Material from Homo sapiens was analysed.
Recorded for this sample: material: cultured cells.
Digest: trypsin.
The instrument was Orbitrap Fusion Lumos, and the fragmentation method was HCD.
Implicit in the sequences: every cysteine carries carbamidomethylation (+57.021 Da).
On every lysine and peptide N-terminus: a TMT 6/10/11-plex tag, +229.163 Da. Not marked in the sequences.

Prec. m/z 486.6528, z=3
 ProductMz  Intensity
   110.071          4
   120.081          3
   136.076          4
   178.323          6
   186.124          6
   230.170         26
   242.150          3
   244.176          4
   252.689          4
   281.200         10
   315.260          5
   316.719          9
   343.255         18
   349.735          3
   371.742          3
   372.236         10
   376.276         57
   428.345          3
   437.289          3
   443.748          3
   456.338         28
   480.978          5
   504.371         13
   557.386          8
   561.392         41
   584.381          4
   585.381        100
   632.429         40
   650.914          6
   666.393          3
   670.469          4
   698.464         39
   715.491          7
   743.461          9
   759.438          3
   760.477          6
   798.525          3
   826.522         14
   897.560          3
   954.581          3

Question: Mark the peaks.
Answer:
m/z 230.17: intact tag
m/z 315.26: a1
m/z 343.26: b1
m/z 371.74: y4-H2O²⁺
m/z 372.24: y4-NH3²⁺
m/z 376.28: y1
m/z 428.35: a2
m/z 437.29: y5²⁺
m/z 456.34: b2
m/z 480.98: precursor-NH3³⁺
m/z 557.39: a3
m/z 585.38: b3
m/z 670.47: a4
m/z 698.46: b4
m/z 743.46: y4-NH3

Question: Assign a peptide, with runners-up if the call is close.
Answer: {"LIELLRDK": "99%"}

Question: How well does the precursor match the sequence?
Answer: Theoretical m/z = 486.6534, thus error = -1.2 ppm.

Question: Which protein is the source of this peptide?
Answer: FYVE and coiled-coil domain-containing protein 1 (FYCO1, Q9BQS8), residues 1141 to 1148.

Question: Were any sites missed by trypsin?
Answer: 1: after R6.

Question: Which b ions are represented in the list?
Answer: b1, b2, b3 and b4.